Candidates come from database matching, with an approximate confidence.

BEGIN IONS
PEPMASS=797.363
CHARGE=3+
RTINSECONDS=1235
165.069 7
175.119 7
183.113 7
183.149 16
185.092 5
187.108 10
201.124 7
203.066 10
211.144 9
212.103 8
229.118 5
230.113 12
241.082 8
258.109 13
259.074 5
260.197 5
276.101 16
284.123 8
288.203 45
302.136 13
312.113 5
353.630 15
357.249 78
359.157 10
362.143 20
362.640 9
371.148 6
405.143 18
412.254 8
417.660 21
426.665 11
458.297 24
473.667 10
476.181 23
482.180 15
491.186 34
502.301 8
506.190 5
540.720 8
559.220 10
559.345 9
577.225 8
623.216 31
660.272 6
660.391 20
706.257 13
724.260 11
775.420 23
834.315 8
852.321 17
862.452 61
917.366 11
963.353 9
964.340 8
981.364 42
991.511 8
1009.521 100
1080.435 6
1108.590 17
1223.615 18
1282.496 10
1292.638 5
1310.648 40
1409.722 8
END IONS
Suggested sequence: M(ox)QEAM(ox)TQEVSDVFSDTTTPIK (secure, 99%)
PTMs: oxidation on M1 and oxidation on M5
Molecular formula: C99H160N24O40S2
Monoisotopic mass: 2389.0665 Da
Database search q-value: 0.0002
Species: Homo sapiens
Precursor neutral mass: 2389.067 Da
Residues whose order the peaks leave open: M1-Q2, I20-K21
Peaks accounted for:
  183.149 int(PI-CO)
  187.108 int(VS)
  201.124 int(EV-CO)
  203.066 int(SD)
  211.144 int(PI)
  212.103 b2-CH4SO
  229.118 int(EV)
  230.113 int(TQ)
  258.109 int(QE)
  259.074 b2-NH3
  260.197 y2
  276.101 b2
  284.123 int(VSD-H2O)
  302.136 int(VSD)
  357.249 y3
  359.157 int(TQE)
  405.143 b3
  458.297 y4
  476.181 b4
  506.190 int(M(ox)TQE)
  559.220 b5-CH4SO
  559.345 y5
  623.216 b5
  660.391 y6
  706.257 b6-H2O
  724.260 b6
  775.420 y7
  834.315 b7-H2O
  852.321 b7
  862.452 y8
  917.366 b8-CH4SO
  963.353 b8-H2O
  964.340 b8-NH3
  981.364 b8
  991.511 y9-H2O
  1009.521 y9
  1080.435 b9
  1108.590 y10
  1223.615 y11
  1282.496 b11
  1292.638 y12-H2O
  1310.648 y12
  1409.722 y13

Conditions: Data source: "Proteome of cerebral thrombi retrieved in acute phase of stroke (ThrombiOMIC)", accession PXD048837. Taxonomy: Homo sapiens. Sample conditions: material: cerebral thrombus; clinical group: acute ischemic stroke with large vessel occlusion; treatment: mechanical thrombectomy; extract: gel portion 130-40 kDa, in-gel tryptic digest. Proteins were cut into peptides with trypsin. Acquisition: HCD on Q Exactive.